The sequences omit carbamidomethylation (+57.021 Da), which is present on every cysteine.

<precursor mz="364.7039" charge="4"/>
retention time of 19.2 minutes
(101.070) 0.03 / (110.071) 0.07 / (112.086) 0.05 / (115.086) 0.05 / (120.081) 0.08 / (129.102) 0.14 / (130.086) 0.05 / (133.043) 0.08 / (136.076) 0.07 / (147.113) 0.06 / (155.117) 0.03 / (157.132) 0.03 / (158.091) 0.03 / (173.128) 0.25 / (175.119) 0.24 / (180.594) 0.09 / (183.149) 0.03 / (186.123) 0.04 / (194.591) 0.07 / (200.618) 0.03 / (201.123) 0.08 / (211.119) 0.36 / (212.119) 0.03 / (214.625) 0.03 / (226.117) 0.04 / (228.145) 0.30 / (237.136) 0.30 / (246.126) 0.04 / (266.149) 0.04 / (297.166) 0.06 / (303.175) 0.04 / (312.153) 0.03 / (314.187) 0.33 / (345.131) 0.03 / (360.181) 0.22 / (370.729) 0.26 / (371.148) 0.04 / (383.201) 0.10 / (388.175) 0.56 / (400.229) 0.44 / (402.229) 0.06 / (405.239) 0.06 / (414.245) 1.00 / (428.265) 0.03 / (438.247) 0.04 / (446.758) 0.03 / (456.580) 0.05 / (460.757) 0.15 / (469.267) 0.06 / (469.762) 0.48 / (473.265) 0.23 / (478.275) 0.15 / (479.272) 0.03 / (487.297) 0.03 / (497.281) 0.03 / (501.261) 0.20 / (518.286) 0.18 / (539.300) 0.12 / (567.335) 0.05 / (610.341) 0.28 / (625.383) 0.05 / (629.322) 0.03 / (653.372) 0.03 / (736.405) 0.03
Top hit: ARCLQSLARPGAR [99%]
Mods: only the fixed ones | Chemical formula: C59H106N24O17S | Monoisotopic mass: 1454.7888 Da | Mass error: -1.6 ppm | Bond coverage: 9 of 12 | Precursor neutral mass: 1454.786 Da | Order taken from the database: A1-R2, A8-R9, G11-A12
Annotation:
y8^2 414.245
b3 388.175
y9-NH3^2 469.762
y4 400.229
b2-NH3 211.119
y6^2 314.187
b2 228.145
y6-NH3 610.341
y7^2 370.729
internal SL-CO 173.128
y1 175.119
a4 473.265
a3 360.181
b4 501.261
y9^2 478.275
y5-NH3 539.300
y4-NH3 383.201
Imm-C(cam) 133.043
internal SL 201.123
b3^2 194.591
y9-H2O^2 469.267
y8-H2O^2 405.239
Imm-R-NH3 112.086
internal PGA 226.117
y3 303.175
b3-NH3 371.148
y1-NH3 158.091
b5 629.322
Imm-Q 101.070
y4^2 200.618

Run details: Experimental condition: run type: standard. Dissociation method: HCD. Sample: chemically synthesised peptides.